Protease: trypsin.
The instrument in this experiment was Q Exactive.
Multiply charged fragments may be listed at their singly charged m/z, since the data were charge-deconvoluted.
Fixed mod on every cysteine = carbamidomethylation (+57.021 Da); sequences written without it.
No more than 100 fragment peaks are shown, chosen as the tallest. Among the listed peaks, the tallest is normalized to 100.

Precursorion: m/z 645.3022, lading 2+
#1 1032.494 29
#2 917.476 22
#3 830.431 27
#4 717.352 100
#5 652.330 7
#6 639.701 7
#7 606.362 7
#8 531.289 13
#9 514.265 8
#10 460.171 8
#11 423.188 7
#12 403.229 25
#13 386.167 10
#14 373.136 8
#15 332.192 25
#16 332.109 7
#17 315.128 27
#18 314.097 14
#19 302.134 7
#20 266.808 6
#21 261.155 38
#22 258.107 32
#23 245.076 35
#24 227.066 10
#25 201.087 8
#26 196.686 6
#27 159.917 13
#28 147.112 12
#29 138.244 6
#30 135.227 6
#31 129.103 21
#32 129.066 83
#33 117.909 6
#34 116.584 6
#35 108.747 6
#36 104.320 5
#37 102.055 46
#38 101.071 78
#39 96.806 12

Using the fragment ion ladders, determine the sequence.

The uncharged mass of the precursor at m/z 645.3022 (2+) is 1288.590 Da.

y ions in order from the C-terminus, measured from water plus a proton (19.018):
y1 147.112: +128.094 = K
y2 261.155: +114.043 = N
y3 332.192: +71.037 = A
y4 403.229: +71.037 = A
y5 531.289: +128.060 = Q
y ion 717.352: +186.063 = a gap that may be W, or A + D, or E + G (this step gives no order)
y ion 830.431: +113.079 = L/I
y ion 917.476: +87.045 = S
y ion 1032.494: +115.018 = D
Last y ion to whole peptide (MH+): 257.10 = a gap that may be A + W, or C(+57.02) + P, or E + Q (this step gives no order)

The b series is read from the N-terminus and starts from a proton (1.007):
b ion 129.066: +128.059 = a gap that may be Q, or A + G (this step gives no order)
b ion 258.107: +129.041 = E
b ion 373.136: +115.029 = D
b ion 460.171: +87.035 = S

Combined: [gap 128.059]EDSL[gap 186.063]QAANK. These steps give only the mass of each gap. Read L as L or I.

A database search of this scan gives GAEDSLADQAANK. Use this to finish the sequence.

Gap 128.059 -> GA (128.059)
Gap 186.063 -> AD (186.064)
Total: 1288.590 Da calculated, 1288.590 Da from the precursor.

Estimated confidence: 99%
Ions assigned:
717.35: y7
129.07: b2
101.07: a2
102.06: imm E
261.16: y2
245.08: internal ED
258.11: b3
1032.49: y10
315.13: internal ADQ
830.43: y8
332.19: y3
403.23: y4
917.48: y9
129.10: y1-H2O
314.10: internal EDS-H2O
531.29: y5
147.11: y1
386.17: internal ADQA
227.07: internal ED-H2O
201.09: internal AE
514.27: y5-NH3
460.17: b5
373.14: b4
332.11: internal EDS